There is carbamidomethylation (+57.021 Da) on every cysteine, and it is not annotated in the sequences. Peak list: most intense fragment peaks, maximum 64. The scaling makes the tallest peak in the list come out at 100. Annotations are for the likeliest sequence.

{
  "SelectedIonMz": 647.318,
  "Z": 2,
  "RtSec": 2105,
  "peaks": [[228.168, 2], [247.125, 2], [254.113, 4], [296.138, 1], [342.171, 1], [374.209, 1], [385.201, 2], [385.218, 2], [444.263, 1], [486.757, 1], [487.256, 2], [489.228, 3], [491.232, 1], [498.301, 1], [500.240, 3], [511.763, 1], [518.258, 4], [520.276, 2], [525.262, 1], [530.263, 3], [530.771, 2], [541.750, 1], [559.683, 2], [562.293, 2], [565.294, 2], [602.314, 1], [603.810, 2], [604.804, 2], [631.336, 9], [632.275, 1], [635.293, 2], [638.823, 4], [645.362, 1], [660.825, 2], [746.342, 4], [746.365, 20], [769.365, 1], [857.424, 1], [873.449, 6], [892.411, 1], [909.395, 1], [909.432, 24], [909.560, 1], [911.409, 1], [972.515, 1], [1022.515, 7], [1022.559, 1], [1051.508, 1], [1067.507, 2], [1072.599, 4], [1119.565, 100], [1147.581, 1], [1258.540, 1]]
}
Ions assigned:
m/z 247.125: y2 +VE
m/z 518.258: y4 +DR
m/z 631.336: y5 +L
m/z 746.365: y6 +D
m/z 909.432: y7 +Y
m/z 1022.515: y8 +L
m/z 511.763: y8++
m/z 1119.565: y9 +P
m/z 603.810: y10++ +S
m/z 385.201: b4
m/z 385.218: y3-H2O
m/z 500.240: y4-H2O
m/z 892.411: y7-NH3
m/z 254.113: b3-H2O
m/z 530.263: b5-H2O
m/z 374.209: PLY internal
m/z 602.314: PLYDL internal
Suggested sequence: SSPLYDLDRVE
Confidence: near certain
Alternatives: n/a
PTMs: none; Calculated monoisotopic mass: 1292.6248 Da; Matched intensity: 74%; Cleavages seen: 8 of 10; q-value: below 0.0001; Protein match: TonB-dependent receptor (CCNA_02048, A0A0H3C9P0); Neutral mass: 1292.621 Da; Cleavage: one end was not made by the enzyme

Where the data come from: The sample was sourced from Caulobacter vibrioides NA1000. The proteins underwent trypsin digestion. The instrument used was timsTOF Pro.